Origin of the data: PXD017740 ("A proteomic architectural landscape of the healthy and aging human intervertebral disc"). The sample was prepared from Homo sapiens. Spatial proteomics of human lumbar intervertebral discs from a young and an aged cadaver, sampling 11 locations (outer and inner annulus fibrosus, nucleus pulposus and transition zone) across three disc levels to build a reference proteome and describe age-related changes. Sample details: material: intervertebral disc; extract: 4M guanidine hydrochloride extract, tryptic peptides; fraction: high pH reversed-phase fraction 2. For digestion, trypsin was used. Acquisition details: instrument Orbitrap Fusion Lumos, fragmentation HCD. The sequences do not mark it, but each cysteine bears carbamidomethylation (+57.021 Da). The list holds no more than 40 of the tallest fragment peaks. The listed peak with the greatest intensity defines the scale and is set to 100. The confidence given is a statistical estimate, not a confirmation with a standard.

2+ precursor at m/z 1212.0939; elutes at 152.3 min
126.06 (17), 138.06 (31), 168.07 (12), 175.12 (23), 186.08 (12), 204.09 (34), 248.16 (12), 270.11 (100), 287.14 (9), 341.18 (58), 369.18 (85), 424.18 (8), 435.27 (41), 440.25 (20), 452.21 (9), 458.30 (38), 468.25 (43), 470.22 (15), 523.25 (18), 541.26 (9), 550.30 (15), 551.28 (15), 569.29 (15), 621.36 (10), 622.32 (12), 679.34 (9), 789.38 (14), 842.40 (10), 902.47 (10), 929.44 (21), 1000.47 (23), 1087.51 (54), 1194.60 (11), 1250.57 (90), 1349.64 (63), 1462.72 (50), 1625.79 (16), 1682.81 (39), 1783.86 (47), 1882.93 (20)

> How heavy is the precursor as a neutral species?
In daltons, 2422.173, from (m/z − 1.00728) × 2.

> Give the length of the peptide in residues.
Number of residues: 22.

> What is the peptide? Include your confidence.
{"ATPGDVVTGYLVYSASYEDFIR": 0.99}

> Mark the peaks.
int PGD 270.11
y10 1250.57
int PGDV 369.18
y11 1349.64
y9 1087.51
y12 1462.72
y15 1783.86
int PGDVV 468.25
y3 435.27
y14 1682.81
y8 1000.47
y1 175.12
y7 929.44
y16 1882.93
b6-H2O 523.25
y13 1625.79
y4 550.30
int PGDVVT 569.29
b7-H2O 622.32
y6 842.40
y5 679.34
b6 541.26
b5-H2O 424.18

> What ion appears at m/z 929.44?
The peak at m/z 929.44 belongs to y7, i.e. the last 7 residues (SYEDFIR), charge 1+.

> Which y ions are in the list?
y1, y3, y4, y5, y6, y7, y8, y9, y10, y11, y12, y13, y14, y15 and y16.

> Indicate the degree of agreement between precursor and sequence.
The error is +1.6 ppm relative to the theoretical m/z of 1212.0919.

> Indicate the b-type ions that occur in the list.
b6.